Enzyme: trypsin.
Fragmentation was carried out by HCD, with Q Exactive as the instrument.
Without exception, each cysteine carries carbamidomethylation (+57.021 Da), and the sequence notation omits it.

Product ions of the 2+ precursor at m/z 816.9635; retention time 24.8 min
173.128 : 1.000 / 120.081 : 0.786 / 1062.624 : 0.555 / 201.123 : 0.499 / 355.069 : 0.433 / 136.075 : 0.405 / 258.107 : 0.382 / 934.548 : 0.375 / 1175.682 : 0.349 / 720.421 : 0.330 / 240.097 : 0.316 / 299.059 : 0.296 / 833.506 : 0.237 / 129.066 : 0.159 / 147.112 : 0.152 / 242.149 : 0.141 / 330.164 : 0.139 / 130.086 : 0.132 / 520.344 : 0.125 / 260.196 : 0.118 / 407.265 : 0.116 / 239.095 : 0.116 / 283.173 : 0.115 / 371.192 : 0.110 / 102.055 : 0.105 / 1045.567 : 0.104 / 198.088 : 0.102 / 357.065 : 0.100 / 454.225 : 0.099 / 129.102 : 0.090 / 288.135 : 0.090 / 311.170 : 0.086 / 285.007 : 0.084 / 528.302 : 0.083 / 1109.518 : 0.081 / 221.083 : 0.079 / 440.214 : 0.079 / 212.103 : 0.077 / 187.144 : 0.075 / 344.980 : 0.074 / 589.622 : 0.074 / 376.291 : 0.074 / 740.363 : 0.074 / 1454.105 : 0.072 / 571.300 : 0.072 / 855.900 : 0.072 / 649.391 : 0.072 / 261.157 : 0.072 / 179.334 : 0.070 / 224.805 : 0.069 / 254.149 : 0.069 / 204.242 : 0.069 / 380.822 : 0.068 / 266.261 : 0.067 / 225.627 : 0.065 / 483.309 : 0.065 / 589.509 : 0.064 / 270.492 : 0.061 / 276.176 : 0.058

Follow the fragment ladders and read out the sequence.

Neutral mass 1631.912 Da (precursor m/z 816.9635, 2+).

With water plus a proton (19.018) as the starting point, the y ladder from the C-terminus reads:
y1 147.112: +128.094 = K
y2 260.196: +113.084 = L/I
y3 407.265: +147.069 = F
y4 520.344: +113.079 = L/I
y5 649.391: +129.047 = E
y6 720.421: +71.030 = A
y7 833.506: +113.085 = L/I
y8 934.548: +101.042 = T
y9 1062.624: +128.076 = Q
Last y -> MH+ (whole peptide): 570.30 = a gap of unknown composition

Stepping through the b ions from the N-terminus, beginning from a proton (1.007):
b2 201.123: +200.116 = a gap (could be L/I + S, or T + V, in either order)
b3 330.164: +129.041 = E
b5 571.300: +241.136 = a gap (could be L/I + Q, in either order)

Together the steps give (200.116 Da)E(241.136 Da)QTLAELFLK, with each open stretch written as its mass. L = Leu or Ile.

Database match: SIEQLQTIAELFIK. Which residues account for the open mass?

200.116 Da is SI, whose residues add up to 200.116.
241.136 Da is QL, whose residues add up to 241.143.
Peptide mass: 1631.913 Da (calculated).

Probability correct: 99%
Explained peaks: 147.112 y1 | 260.196 y2 | 407.265 y3 | 520.344 y4 | 649.391 y5 | 720.421 y6 | 833.506 y7 | 934.548 y8 | 1062.624 y9 | 1175.682 y10 | 201.123 b2 | 330.164 b3 | 571.300 b5 | 129.102 y1-H2O | 130.086 y1-NH3 | 1045.567 y9-NH3 | 440.214 b4-H2O | 173.128 a2 | 240.097 internal-EQ-H2O | 242.149 internal-QL | 258.107 internal-EQ | 261.157 internal-LF | 371.192 internal-IEQ | 102.055 imm E | 120.081 imm F